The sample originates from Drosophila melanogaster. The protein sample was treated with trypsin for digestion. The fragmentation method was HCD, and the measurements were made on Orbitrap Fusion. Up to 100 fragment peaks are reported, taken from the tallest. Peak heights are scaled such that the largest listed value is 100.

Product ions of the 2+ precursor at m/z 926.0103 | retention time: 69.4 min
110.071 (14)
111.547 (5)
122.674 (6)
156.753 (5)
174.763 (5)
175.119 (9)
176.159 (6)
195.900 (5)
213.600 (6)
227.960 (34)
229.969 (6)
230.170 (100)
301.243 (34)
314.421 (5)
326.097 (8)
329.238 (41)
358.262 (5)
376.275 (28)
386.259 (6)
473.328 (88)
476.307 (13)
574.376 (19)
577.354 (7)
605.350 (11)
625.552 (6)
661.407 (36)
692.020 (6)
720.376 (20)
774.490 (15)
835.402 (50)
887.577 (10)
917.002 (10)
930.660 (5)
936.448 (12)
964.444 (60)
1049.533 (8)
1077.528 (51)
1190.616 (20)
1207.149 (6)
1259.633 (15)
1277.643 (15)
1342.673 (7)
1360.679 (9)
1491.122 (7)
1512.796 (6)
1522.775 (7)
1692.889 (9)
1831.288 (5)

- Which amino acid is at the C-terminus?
  K, that is, lysine.

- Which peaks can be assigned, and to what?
  376.275 y1 +K(+229.16), 473.328 y2 +P, 574.376 y3 +T, 661.407 y4 +S, 774.490 y5 +I, 887.577 y6 +I, 1522.775 y11, 329.238 b1 +(+229.16)-V, 476.307 b2 +F, 605.350 b3 +E, 720.376 b4 +D, 835.402 b5 +D, 964.444 b6 +E, 1077.528 b7 +I, 1190.616 b8 +I, 1277.643 b9 +S, 358.262 y1-18, 1259.633 b9-18, 1360.679 b10-18, 301.243 a1, 577.354 a3, 936.448 a6, 1049.533 a7, 917.002 p-18^2, 230.170 cleaved tag

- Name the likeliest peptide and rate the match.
  (+229.16)-VFEDDEIISTPK(+229.16) [near certain, 99%]

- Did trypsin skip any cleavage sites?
  There are none.

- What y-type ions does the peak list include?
  y1, y2, y3, y4, y5, y6 and y11.